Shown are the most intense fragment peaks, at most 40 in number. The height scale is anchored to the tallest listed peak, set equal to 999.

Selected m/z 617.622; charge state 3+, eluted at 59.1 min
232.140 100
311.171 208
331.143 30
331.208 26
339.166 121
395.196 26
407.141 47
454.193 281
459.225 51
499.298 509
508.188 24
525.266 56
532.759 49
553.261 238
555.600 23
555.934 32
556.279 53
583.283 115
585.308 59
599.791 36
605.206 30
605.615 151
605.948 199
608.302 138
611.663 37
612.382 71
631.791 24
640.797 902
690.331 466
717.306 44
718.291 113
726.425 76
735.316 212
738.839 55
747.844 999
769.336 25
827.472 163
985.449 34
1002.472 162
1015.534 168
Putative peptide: EGGIDVDTFQEREEAR
Confidence in the match: almost certain, 99%
Molecular formula: C76H119N23O31 | Intensity explained: 55% | Bond coverage: 9 of 15 | Protein: General transcription factor IIE subunit 1 (Gtf2e1, Q9D0D5) | Location: 297-312
Assigned peaks:
m/z 747.844: y_12^2
m/z 640.797: y_10^2
m/z 690.331: y_11^2
m/z 454.193: b_5-H2O
m/z 553.261: b_6-H2O
m/z 339.166: b_4-H2O
m/z 583.283: y_9^2
m/z 738.839: b_13^2
m/z 459.225: y_7^2
m/z 532.759: y_8^2
m/z 555.934: y_14^3 13C
m/z 395.196: y_6^2
m/z 769.336: b_8-H2O
m/z 631.791: y_10-H2O^2
m/z 555.600: y_14^3

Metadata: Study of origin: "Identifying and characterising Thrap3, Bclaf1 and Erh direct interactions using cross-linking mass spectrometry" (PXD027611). Biological source: Mus musculus. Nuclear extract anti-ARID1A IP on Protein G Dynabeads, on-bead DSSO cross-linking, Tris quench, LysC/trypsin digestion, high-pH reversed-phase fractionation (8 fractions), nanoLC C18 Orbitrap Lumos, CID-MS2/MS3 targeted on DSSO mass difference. Conditions of this sample: strain: mouse embryonic stem cells; material: nuclear extract; treatment: DSSO cross-linking; extract: anti-ARID1A immunoprecipitation, high-pH reversed-phase fractionated. The protease here was trypsin. Precursors were fragmented using CID; instrument: Orbitrap Fusion Lumos.